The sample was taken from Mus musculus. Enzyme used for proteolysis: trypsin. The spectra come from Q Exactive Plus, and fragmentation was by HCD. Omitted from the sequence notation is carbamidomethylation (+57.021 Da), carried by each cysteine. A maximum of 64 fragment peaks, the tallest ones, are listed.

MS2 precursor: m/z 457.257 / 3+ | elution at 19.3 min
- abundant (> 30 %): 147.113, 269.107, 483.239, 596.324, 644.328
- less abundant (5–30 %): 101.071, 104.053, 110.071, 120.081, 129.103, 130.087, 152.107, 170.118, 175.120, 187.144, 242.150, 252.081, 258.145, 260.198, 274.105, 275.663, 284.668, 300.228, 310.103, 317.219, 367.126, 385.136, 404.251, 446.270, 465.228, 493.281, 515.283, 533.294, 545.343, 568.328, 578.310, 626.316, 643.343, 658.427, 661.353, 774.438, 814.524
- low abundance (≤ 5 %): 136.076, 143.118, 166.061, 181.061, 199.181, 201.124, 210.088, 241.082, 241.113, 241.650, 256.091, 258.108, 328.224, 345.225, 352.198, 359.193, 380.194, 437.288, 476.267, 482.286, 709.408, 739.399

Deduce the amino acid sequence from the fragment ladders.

Precursor m/z = 457.257, charge = 3+, neutral mass = 1368.749 Da.

The y ions, taken from the C-terminus, build up from water plus a proton (19.018):
y1 147.113: +128.095 = K
y2 260.198: +113.085 = L/I
y3 317.219: +57.021 = G
y4 404.251: +87.032 = S
y5 533.294: +129.043 = E
y6 661.353: +128.059 = Q
y7 774.438: +113.085 = L/I
Going from the last y ion to the whole peptide (MH+): 595.32 = a gap that this step does not resolve

Reading the b ions from the N-terminus, with a proton (1.007) as the start:
b2 269.107: +268.100 = a mass that would fit H + M
b? 483.239: +214.132 = a mass that would fit L/I + T
b? 596.324: +113.085 = L/I
b? 709.408: +113.084 = L/I

Result: (268.100 Da)(214.132 Da)LLQESGLK, incomplete where a mass is shown. Mass does not tell L from I, so L stands for either.

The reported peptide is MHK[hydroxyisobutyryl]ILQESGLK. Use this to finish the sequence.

Gap 268.100 -> MH (268.099)
Gap 214.132 -> K[hydroxyisobutyryl] (214.132)
Its calculated mass is 1368.744 Da, and the precursor gives 1368.749.

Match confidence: strong
Annotated peaks:
147.11 → y1
260.20 → y2
317.22 → y3
404.25 → y4
533.29 → y5
661.35 → y6
774.44 → y7
269.11 → b2
483.24 → b3
596.32 → b4
709.41 → b5
129.10 → y1-H2O
130.09 → y1-NH3
515.28 → y5-H2O
258.15 → y5-H2O++
643.34 → y6-H2O
644.33 → y6-NH3
465.23 → b3-H2O
578.31 → b4-H2O
241.11 → a2
568.33 → a4
242.15 → internal LQ
256.09 → internal ESG-H2O
258.11 → internal QE
274.11 → internal ESG
300.23 → internal K[hydroxyisobutyryl]I-CO
328.22 → internal K[hydroxyisobutyryl]I
352.20 → internal HK[hydroxyisobutyryl]
101.07 → immonium Q
104.05 → immonium M
110.07 → immonium H